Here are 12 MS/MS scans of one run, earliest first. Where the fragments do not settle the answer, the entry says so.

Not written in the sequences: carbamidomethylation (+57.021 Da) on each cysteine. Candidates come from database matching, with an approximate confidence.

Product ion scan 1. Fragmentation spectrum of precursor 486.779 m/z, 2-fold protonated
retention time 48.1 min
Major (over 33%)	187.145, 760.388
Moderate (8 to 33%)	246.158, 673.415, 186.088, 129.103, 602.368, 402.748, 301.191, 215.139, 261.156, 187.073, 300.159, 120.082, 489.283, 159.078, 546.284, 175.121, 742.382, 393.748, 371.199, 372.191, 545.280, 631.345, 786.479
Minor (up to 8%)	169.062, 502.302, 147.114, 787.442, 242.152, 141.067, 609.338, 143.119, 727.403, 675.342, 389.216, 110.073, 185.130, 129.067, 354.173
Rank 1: GELALKDAR
ID confidence: 99%
Matched peaks: [(175.121, "y1"), (246.158, "y2"), (489.283, "y4"), (602.368, "y5"), (673.415, "y6"), (786.479, "y7"), (393.748, "y7^2+"), (187.073, "b2"), (300.159, "b3"), (371.199, "b4"), (727.403, "b7"), (169.062, "b2-H2O"), (159.078, "a2")]

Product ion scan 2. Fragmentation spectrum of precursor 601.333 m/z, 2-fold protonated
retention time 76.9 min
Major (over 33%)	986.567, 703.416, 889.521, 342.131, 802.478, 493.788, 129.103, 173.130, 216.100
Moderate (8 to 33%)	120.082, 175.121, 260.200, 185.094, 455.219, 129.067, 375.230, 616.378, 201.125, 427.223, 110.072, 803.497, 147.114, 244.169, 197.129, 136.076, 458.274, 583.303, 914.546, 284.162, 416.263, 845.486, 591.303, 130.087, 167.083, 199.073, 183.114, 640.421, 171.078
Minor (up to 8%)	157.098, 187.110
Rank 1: TNPSVSSLLQR
ID confidence: 99%
Matched peaks: [(175.121, "y1"), (416.263, "y3"), (616.378, "y5"), (703.416, "y6"), (802.478, "y7"), (889.521, "y8"), (986.567, "y9"), (493.788, "y9^2+"), (216.100, "b2"), (199.073, "b2-NH3"), (157.098, "int(PS-CO)"), (167.083, "int(PS-H2O)"), (173.130, "int(SL-CO)"), (183.114, "int(SL-H2O)"), (185.094, "int(PS)"), (187.110, "int(SV)"), (201.125, "int(SL)"), (284.162, "int(PSV)")]

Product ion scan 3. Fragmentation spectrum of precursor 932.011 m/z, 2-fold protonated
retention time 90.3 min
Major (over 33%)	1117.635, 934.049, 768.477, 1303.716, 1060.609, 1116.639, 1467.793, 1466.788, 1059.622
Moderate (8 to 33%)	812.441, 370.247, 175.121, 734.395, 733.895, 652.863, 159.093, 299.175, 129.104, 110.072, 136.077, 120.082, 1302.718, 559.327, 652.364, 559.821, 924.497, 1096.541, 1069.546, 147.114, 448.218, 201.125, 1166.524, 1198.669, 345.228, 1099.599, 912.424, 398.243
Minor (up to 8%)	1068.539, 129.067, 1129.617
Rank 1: AGIGVYWGPGHPLNVGIR
ID confidence: 99%
Matched peaks: [(175.121, "y1"), (345.228, "y3"), (768.477, "y7"), (1059.622, "y10"), (1116.639, "y11"), (1302.718, "y12"), (129.067, "b2"), (299.175, "b4"), (398.243, "b5"), (370.247, "a5"), (110.072, "imm(H)"), (136.077, "imm(Y)"), (159.093, "imm(W)")]

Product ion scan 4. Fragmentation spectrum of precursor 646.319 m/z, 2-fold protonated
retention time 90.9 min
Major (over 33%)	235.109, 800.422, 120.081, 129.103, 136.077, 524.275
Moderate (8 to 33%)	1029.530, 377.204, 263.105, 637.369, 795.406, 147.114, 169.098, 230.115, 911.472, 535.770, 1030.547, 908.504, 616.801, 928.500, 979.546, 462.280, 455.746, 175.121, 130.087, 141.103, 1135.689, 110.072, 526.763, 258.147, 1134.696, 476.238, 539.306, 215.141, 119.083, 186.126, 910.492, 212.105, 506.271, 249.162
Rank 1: DFTQYIFTEK
ID confidence: 99%
Matched peaks: [(147.114, "y1"), (377.204, "y3"), (524.275, "y4"), (800.422, "y6"), (1029.530, "y8"), (263.105, "b2"), (129.103, "y1-H2O"), (130.087, "y1-NH3"), (258.147, "y2-H2O"), (235.109, "a2"), (212.105, "int(TQ-H2O)"), (230.115, "int(TQ)"), (120.081, "imm(F)"), (136.077, "imm(Y)")]

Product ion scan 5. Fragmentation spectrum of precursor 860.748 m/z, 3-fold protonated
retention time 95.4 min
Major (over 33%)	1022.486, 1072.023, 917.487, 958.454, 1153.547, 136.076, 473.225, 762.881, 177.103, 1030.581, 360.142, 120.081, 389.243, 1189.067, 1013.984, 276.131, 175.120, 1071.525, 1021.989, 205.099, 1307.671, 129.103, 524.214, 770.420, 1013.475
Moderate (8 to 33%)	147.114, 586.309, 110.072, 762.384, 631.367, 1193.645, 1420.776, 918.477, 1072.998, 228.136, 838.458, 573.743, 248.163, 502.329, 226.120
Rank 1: GFAYVQFEDVRDAEDALHNLDR
ID confidence: 90%
Matched peaks: [(175.120, "y1"), (838.458, "y7"), (1153.547, "y10"), (762.384, "y13^2+"), (1021.989, "y17^2+"), (1071.525, "y18^2+"), (205.099, "b2"), (276.131, "b3"), (1013.475, "y17-NH3^2+"), (177.103, "a2"), (110.072, "imm(H)"), (120.081, "imm(F)"), (136.076, "imm(Y)"), (1013.984, "y17-NH3^2+ M+1"), (1072.023, "y18^2+ M+1")]

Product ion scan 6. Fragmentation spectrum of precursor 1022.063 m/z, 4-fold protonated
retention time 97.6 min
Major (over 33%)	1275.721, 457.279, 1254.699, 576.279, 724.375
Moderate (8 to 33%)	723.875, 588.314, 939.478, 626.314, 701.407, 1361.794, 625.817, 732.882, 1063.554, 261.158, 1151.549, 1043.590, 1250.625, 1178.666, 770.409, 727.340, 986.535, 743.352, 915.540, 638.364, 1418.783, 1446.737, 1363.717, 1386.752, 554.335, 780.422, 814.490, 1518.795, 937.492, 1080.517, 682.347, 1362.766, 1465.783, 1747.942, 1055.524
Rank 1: IHSSQSSPQQAVLTIPSQLKPLSVNTSGGVQTILMPVNK
ID confidence: 90%
Matched peaks: [(261.158, "y2"), (457.279, "y4"), (588.314, "y5"), (701.407, "y6"), (814.490, "y7"), (915.540, "y8"), (1043.590, "y9"), (1254.699, "y24^2+"), (1361.794, "y26^2+"), (727.340, "b7"), (1080.517, "b10"), (1151.549, "b11"), (576.279, "b11^2+"), (1250.625, "b12"), (625.817, "b12^2+"), (1363.717, "b13"), (682.347, "b13^2+"), (732.882, "b14^2+"), (1275.721, "b37^3+"), (1446.737, "b14-H2O"), (723.875, "b14-H2O^2+"), (724.375, "b14-NH3^2+"), (780.422, "b15-H2O^2+"), (1362.766, "b26-H2O^2+"), (554.335, "int(PSQLK)"), (626.314, "b12^2+ M+1")]

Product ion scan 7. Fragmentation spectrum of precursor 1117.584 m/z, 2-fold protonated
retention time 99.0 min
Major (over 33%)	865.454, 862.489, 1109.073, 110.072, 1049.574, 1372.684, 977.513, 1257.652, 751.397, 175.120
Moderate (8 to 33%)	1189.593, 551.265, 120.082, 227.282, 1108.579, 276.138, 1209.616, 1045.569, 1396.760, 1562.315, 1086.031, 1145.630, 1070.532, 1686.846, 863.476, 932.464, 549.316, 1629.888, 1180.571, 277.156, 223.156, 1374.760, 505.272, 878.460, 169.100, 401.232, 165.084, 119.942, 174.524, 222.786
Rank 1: YLIDVEGVRPDDAIELFNR
ID confidence: 90%
Matched peaks: [(175.120, "y1"), (549.316, "y4"), (862.489, "y7"), (977.513, "y8"), (1189.593, "y10"), (751.397, "y13^2+"), (865.454, "y15^2+"), (277.156, "b2"), (505.272, "b4"), (1045.569, "b9"), (1257.652, "b11"), (1372.684, "b12"), (1108.579, "precursor-H2O^2+"), (1109.073, "precursor-NH3^2+"), (120.082, "imm(F)")]

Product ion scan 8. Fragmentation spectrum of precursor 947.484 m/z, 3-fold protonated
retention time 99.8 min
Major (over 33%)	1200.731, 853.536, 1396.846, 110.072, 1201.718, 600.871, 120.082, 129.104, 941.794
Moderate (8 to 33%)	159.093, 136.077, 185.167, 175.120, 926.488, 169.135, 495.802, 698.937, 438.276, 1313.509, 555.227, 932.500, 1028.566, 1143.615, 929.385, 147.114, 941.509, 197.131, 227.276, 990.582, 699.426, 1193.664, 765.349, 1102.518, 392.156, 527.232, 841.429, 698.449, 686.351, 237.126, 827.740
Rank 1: (ac)-M(ox)EHVTEGSWESLPVPLHPQVLGALR
ID confidence: 90%
Matched peaks: [(175.120, "y1"), (853.536, "y8"), (990.582, "y9"), (495.802, "y9^2+"), (1200.731, "y11"), (600.871, "y11^2+"), (1396.846, "y13"), (698.937, "y13^2+"), (1028.566, "y19^2+"), (1143.615, "y21^2+"), (555.227, "b4"), (929.385, "b8"), (1313.509, "b11-H2O"), (527.232, "a4"), (941.794, "precursor-NH3^3+"), (169.135, "int(PV-CO)"), (197.131, "int(PV)"), (438.276, "int(PQVL)"), (110.072, "imm(H)"), (159.093, "imm(W)")]

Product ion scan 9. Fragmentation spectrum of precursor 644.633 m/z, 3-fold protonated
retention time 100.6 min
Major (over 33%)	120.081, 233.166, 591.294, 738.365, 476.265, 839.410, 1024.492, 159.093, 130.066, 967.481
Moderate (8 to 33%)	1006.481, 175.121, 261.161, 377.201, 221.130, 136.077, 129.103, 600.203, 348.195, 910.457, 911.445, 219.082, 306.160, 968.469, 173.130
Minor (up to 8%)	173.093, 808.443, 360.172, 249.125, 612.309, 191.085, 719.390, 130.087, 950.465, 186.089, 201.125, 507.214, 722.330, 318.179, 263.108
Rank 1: LFSMENWGGATFDVAMR
ID confidence: 99%
Matched peaks: [(175.121, "y1"), (306.160, "y2"), (377.201, "y3"), (476.265, "y4"), (591.294, "y5"), (738.365, "y6"), (839.410, "y7"), (910.457, "y8"), (967.481, "y9"), (1024.492, "y10"), (261.161, "b2"), (348.195, "b3"), (722.330, "b6"), (360.172, "y3-NH3"), (1006.481, "y10-H2O"), (233.166, "a2"), (173.093, "int(AT)"), (186.089, "int(GGA)"), (191.085, "int(SM-CO)"), (219.082, "int(SM)"), (221.130, "int(TF-CO)"), (249.125, "int(TF)"), (120.081, "imm(F)"), (159.093, "imm(W)")]

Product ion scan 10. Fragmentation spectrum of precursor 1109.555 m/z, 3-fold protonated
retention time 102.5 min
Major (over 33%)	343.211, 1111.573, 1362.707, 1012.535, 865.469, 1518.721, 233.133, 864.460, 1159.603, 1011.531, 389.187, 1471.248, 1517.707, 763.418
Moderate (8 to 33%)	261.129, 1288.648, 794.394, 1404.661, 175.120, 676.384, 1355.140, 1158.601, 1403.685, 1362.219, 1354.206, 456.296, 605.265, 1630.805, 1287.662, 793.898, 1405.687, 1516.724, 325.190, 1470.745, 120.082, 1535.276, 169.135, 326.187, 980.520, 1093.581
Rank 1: M(ox)LQTDPTARPTINELLNDEFFTSGYIPAR
ID confidence: 90%
Matched peaks: [(175.120, "y1"), (343.211, "y3"), (456.296, "y4"), (676.384, "y6"), (763.418, "y7"), (864.460, "y8"), (1011.531, "y9"), (1158.601, "y10"), (1287.662, "y11"), (1516.724, "y13"), (261.129, "b2"), (389.187, "b3"), (605.265, "b5"), (326.187, "y3-NH3"), (325.190, "b3-CH4SO"), (233.133, "a2"), (120.082, "imm(F)")]

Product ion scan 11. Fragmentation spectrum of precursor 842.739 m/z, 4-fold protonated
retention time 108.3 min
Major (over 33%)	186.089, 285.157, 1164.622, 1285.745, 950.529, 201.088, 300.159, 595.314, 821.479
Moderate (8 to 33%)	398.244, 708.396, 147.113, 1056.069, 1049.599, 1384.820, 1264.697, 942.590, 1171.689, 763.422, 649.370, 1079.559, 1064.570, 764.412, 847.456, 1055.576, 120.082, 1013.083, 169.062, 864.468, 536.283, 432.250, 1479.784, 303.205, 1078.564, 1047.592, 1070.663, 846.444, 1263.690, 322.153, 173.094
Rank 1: GQVLPAHTLLNTVDVELIYEGVKYVLKVTR
ID confidence: 60%
Close rivals: another sequence or form [40%]
Matched peaks: [(708.396, "y18^3+"), (186.089, "b2"), (285.157, "b3"), (398.244, "b4"), (169.062, "b2-NH3")]

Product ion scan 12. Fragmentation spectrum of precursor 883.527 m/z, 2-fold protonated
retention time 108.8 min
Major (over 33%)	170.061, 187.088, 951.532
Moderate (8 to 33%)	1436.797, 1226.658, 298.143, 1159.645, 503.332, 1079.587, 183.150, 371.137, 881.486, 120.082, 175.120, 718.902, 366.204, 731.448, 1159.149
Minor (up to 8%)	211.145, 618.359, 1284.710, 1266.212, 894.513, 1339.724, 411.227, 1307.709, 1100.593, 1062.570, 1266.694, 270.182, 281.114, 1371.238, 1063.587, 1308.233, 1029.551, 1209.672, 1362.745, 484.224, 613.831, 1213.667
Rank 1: GIVLVALADGTLAIFHR
ID confidence: 90%
Matched peaks: [(175.120, "y1"), (1029.551, "y9"), (1100.593, "y10"), (1213.667, "y11"), (1284.710, "y12"), (270.182, "b3"), (1266.694, "y12-H2O"), (120.082, "imm(F)")]

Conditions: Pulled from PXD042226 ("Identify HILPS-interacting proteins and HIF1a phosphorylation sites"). The sample is from Homo sapiens. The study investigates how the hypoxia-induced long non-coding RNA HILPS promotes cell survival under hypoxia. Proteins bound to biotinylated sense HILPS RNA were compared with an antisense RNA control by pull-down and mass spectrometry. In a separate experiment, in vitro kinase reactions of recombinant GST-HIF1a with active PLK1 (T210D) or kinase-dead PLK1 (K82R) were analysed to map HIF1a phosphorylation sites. Conditions of this sample: material: RNA pull-down eluate; treatment: bait: biotinylated sense HILPS RNA. The proteins had been digested by trypsin. Acquisition details: instrument Q Exactive, fragmentation HCD.